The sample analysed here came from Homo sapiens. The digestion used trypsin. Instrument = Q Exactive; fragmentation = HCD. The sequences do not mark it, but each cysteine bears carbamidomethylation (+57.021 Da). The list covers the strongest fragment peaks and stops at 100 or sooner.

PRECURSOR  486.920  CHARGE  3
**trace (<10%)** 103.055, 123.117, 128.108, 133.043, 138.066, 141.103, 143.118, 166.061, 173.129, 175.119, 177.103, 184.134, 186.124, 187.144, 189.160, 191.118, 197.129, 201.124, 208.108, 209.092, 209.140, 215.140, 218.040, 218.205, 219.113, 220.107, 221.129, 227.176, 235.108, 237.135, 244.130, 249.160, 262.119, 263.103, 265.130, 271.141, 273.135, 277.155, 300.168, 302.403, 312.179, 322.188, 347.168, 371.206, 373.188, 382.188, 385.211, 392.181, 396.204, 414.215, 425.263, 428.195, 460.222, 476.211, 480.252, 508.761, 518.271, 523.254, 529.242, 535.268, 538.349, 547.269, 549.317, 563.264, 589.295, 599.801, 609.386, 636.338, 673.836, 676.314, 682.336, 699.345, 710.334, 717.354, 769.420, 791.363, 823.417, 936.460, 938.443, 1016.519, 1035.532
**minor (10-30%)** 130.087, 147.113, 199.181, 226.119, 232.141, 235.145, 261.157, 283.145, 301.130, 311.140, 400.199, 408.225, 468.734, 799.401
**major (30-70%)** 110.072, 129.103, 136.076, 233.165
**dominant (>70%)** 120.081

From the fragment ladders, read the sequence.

From precursor m/z 486.920 and charge 3+, the neutral mass comes to 1457.738 Da.

y ions read from the C-terminal end; the starting point is water plus a proton (19.018):
y1 147.113: +128.095 = K
y3 408.225: +261.112 = a gap that may be F + N (this step gives no order)
y4 523.254: +115.029 = D
y5 636.338: +113.084 = L/I
y6 799.401: +163.063 = Y
y7 936.460: +137.059 = H
y8 1035.532: +99.072 = V
The gap from the last y ion to the whole peptide (MH+) is 423.21, which corresponds to an unresolved gap

b ladder as read from the N-terminus, with a proton (1.007) as the base:
b2 261.157: +260.150 = a gap that may be F + L/I (this step gives no order)
b ion 823.417: +562.260 = an unresolved gap

Given the precursor mass, the b ion at 261.157 and the y ion at 1035.532 break bonds that are 163.06 apart: Y

The steps fix <gap 260.150>YVHYLD<gap 261.112>K, where a mass stands for residues that they leave open. Any L could be I.

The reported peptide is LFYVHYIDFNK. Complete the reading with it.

Gap 260.150 -> LF (260.152)
Gap 261.112 -> FN (261.111)
The whole peptide comes to 1457.734 Da, against 1457.738 measured.

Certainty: 99%
Annotation: F immonium (120.08), H immonium (110.07), y1-H2O (129.10), a2 (233.17), Y immonium (136.08), int FY-CO (283.15), y7²⁺ (468.73), int YVH (400.20), b2 (261.16), y1 (147.11), int HY (301.13), y1-NH3 (130.09), y6 (799.40), int FY (311.14), y3 (408.23), int VH (237.14), y5 (636.34), int HYID (529.24), int HY-CO (273.14), y7 (936.46), y4 (523.25), y2-NH3 (244.13), int YI-CO (249.16), y8²⁺ (518.27), int YID (392.18), int DF-CO (235.11), int FYVH (547.27), int HYI (414.22), b9²⁺ (599.80), int YVHY (563.26), int VH-CO (209.14), int DF (263.10), int YI (277.16), y8 (1035.53), int FN (262.12), y7-NH3²⁺ (460.22), b6 (823.42)